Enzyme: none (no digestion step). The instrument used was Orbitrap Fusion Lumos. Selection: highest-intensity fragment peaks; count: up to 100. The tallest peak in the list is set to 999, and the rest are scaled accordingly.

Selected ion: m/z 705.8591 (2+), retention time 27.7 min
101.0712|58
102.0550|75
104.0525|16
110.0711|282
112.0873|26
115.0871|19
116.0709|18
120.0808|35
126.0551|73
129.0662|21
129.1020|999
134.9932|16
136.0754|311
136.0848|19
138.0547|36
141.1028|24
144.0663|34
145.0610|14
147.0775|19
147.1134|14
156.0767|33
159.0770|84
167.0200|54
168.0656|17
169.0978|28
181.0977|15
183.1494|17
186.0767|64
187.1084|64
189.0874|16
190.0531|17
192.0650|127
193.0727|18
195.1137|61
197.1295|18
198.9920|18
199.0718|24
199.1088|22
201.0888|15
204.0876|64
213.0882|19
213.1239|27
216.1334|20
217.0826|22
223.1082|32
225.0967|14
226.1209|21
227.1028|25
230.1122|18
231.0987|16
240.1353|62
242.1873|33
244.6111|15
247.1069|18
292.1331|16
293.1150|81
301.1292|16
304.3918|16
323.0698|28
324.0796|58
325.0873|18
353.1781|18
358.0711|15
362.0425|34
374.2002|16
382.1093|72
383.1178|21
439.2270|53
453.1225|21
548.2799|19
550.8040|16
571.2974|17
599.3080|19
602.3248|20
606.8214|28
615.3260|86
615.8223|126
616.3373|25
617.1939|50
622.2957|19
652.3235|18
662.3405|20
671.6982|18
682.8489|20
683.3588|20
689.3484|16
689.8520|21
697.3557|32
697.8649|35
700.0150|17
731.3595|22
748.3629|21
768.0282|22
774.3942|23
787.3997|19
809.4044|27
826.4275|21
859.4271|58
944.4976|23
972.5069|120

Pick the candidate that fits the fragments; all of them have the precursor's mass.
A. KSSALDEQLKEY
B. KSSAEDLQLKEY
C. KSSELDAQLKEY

Choice A (KSSALDEQLKEY). b and y ions that find a matching peak: 10 for A, 8 for B and 7 for C.

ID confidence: 0.99
Matched peaks:
* 136.08 = imm. Y
* 615.82 = b_11++ 13C
* 972.51 = b_9+
* 615.33 = b_11++
* 293.12 = y_2-H2O+
* 102.06 = imm. E
* 101.07 = imm. Q
* 859.43 = b_8+
* 439.23 = y_3+
* 697.36 = precursor-NH3++
* 606.82 = b_11-NH3++
* 809.40 = y_6+
* 199.11 = b_2-NH3+
* 731.36 = b_7+
* 602.32 = b_6+
* 662.34 = y_5-H2O+
* 216.13 = b_2+
* 550.80 = b_10++
* 374.20 = b_4+